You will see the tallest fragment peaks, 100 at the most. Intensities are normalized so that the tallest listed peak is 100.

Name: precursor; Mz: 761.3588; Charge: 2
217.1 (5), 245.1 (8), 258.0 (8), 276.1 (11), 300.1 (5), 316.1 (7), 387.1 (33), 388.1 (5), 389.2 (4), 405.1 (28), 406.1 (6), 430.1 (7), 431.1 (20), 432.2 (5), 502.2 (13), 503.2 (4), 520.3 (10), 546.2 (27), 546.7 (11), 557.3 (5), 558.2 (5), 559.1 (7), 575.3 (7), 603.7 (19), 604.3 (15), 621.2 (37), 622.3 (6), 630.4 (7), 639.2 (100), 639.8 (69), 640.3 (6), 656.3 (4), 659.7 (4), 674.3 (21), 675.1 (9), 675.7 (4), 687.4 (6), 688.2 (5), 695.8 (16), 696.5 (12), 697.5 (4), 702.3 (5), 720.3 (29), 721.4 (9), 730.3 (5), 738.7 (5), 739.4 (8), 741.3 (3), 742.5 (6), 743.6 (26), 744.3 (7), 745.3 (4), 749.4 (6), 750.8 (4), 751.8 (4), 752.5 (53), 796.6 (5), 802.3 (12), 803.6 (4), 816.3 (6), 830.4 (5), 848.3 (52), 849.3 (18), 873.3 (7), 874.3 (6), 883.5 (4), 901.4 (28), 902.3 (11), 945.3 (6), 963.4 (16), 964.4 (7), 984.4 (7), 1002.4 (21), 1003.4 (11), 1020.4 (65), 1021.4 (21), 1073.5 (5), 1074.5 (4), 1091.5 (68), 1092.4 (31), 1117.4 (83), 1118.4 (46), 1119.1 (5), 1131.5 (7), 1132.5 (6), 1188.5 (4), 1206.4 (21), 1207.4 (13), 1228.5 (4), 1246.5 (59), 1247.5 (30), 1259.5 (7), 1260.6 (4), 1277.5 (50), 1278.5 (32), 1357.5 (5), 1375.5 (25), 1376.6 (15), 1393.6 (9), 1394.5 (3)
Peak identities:
  276.1 y2
  405.1 y3
  520.3 y4
  621.2 y5
  720.3 y6
  848.3 y7
  963.4 y8
  1020.4 y9
  1091.5 y10
  546.2 y10^2+
  1206.4 y11
  603.7 y11^2+
  1277.5 y12
  639.2 y12^2+
  695.8 y13^2+
  245.1 b2
  316.1 b3
  431.1 b4
  502.2 b5
  559.1 b6
  674.3 b7
  802.3 b8
  901.4 b9
  1002.4 b10
  1117.4 b11
  1246.5 b12
  1375.5 b13
  258.0 y2-H2O
  387.1 y3-H2O
  702.3 y6-H2O
  830.4 y7-H2O
  945.3 y8-H2O
  1073.5 y10-H2O
  1188.5 y11-H2O
  1259.5 y12-H2O
  656.3 b7-H2O
  883.5 b9-H2O
  984.4 b10-H2O
  1228.5 b12-H2O
  1357.5 b13-H2O
  217.1 a2
  752.5 p-H2O^2+
  406.1 y3 13C
  432.2 b4 13C
  622.3 y5 13C
  675.1 b7 13C
  721.4 y6 13C
  849.3 y7 13C
  902.3 b9 13C
  964.4 y8 13C
  1021.4 y9 13C
  1092.4 y10 13C
  1118.4 b11 13C
  1207.4 y11 13C
  1247.5 b12 13C
  1278.5 y12 13C
  1376.6 b13 13C
Leading candidate: MIADAGDKVTDEEK
Certainty: 90%
Alternative assignments: MIADAGDKVTEDEK (10%)
Modifications: none
Share of listed intensity explained: 79%
Backbone bonds with an ion: 13 of 13
Order taken from the database: none

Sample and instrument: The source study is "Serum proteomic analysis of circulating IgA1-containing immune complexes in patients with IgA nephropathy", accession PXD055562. Digest: trypsin. The instrument in this experiment was LTQ Orbitrap Velos. The fragment scans are low resolution (about ±0.5 m/z).